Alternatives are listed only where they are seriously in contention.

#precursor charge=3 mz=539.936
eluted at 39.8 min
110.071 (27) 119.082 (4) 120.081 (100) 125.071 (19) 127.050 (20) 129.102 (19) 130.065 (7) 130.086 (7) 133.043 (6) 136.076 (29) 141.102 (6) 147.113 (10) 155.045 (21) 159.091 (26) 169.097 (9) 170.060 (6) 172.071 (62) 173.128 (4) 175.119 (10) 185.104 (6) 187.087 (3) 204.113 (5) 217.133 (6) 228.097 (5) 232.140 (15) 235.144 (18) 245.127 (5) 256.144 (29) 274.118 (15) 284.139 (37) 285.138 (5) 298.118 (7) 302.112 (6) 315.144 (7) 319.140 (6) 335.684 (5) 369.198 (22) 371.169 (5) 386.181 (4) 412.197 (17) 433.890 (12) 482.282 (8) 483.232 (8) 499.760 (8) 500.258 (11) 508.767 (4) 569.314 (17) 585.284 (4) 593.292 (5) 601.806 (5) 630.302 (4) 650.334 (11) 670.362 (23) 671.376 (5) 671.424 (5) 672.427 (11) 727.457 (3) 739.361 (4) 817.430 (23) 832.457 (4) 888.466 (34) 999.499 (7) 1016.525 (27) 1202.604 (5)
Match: GNFPWQAFTSIHGR (prob. 99%)
Mods: none
Formula: C75H104N22O19
Calculated monoisotopic mass: 1616.7848 Da
Bonds covered: 12 of 13
Source protein: Complement C1r subcomponent-like protein (C1RL, Q9NZP8)
Organism: Homo sapiens
Order not fixed by the main ion series: G1-N2
Fragment annotation: 110.071 (Imm-H), 120.081 (Imm-F), 155.045 (b(2)-NH3), 159.091 (Imm-W), 172.071 (b(2)), 175.119 (y(1)), 185.104 (y(3)++), 217.133 (int FP-CO), 232.140 (y(2)), 245.127 (int FP), 256.144 (int PW-CO), 284.139 (int PW), 302.112 (b(3)-NH3), 315.144 (int WQ), 319.140 (b(3)), 335.684 (y(6)++), 369.198 (y(3)), 386.181 (int WQA), 412.197 (int PWQ), 433.890 (y(11)+++), 482.282 (y(4)), 483.232 (int PWQA), 499.760 (y(9)-H2O++), 500.258 (y(9)-NH3++), 508.767 (y(9)++), 569.314 (y(5)), 593.292 (y(10)-NH3++), 601.806 (y(10)++), 630.302 (int PWQAF), 650.334 (y(11)++), 670.362 (y(6)), 817.430 (y(7)), 888.466 (y(8)), 999.499 (y(9)-NH3), 1016.525 (y(9)), 1202.604 (y(10))

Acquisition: The sample was taken from Homo sapiens. The sample: material: urine; clinical group: healthy; extract: protein fraction (ultrafiltration retentate, digested); fraction: fraction 7-9; method: LC-MS/MS, Q Exactive. The data were collected using HCD fragmentation.